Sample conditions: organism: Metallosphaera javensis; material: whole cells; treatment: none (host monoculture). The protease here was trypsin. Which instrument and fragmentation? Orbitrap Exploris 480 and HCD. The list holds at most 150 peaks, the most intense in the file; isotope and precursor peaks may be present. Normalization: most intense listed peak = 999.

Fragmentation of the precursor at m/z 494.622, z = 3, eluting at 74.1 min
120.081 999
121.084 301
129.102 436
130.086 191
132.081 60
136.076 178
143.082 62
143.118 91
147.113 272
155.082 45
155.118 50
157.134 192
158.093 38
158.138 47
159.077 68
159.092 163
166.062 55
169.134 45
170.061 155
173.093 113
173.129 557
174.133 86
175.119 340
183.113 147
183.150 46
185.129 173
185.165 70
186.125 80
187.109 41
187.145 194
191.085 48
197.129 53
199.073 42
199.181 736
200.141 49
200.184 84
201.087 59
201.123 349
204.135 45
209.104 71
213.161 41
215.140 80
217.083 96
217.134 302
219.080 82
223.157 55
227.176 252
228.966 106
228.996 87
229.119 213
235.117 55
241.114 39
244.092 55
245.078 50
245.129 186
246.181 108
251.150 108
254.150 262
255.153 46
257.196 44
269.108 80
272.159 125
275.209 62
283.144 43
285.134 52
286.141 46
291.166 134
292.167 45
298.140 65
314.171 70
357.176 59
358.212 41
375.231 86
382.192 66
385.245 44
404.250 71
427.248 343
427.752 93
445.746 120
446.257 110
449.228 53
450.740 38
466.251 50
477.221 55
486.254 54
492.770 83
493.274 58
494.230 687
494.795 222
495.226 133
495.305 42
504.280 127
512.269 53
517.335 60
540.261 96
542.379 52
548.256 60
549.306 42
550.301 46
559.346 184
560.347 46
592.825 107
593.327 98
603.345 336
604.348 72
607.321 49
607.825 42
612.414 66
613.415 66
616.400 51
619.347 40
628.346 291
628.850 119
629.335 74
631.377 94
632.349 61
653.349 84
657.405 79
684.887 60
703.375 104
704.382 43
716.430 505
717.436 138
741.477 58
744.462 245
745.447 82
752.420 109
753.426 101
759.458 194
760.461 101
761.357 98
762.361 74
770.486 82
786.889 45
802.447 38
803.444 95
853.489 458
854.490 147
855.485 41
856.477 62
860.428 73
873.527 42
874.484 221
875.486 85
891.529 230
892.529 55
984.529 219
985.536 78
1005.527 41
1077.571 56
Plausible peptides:
- LLASLMHLVESLR, very strong, 99%
Modified residues: none; Chemical formula: C66H116N18O18S; Calculated mass: 1480.8436 Da; Backbone bonds with an ion: 11 of 12; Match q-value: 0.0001
Peak annotations:
  158.093 y1-NH3
  175.119 y1
  199.181 a2
  200.184 a2 isotope
  227.176 b2
  254.150 LAS-H2O internal
  255.153 LAS-H2O internal isotope
  272.159 LAS internal
  358.212 y3-NH3
  375.231 y3
  382.192 LMH internal
  385.245 b4
  427.248 y7²⁺
  427.752 y7²⁺ isotope
  492.770 y8²⁺
  493.274 y8²⁺ isotope
  504.280 y4
  549.306 y9²⁺
  592.825 y10²⁺
  593.327 y10²⁺ isotope
  603.345 y5
  604.348 y5 isotope
  628.346 y11²⁺
  628.850 y11²⁺ isotope
  684.887 y12²⁺
  716.430 y6
  717.436 y6 isotope
  853.489 y7
  854.490 y7 isotope
  984.529 y8
  985.536 y8 isotope